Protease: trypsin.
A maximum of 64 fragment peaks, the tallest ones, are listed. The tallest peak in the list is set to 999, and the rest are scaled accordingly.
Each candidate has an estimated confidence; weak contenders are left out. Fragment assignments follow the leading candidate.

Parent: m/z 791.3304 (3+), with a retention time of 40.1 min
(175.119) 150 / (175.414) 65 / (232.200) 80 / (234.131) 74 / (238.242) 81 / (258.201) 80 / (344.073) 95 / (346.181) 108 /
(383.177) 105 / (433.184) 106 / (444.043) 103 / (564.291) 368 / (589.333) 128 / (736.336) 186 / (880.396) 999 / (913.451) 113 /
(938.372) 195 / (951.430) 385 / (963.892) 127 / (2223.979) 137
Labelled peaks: {"y1 +R": 175.12, "y3 +GN": 346.18, "y5 +FA": 564.29, "y7 +GD": 736.34, "y9 +GS": 880.40, "y10 +A": 951.43, "b10-18": 938.37}
Possible sequences:
1. DGTVAHGGC(+57.02)TFC(+57.02)SAAGSGDFAGNR - 90%
Chemical formula: C95H142N32O36S2
Precursor mass error: -0.5 ppm
Matched intensity: 65%
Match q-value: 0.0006
Measured neutral mass: 2370.969 Da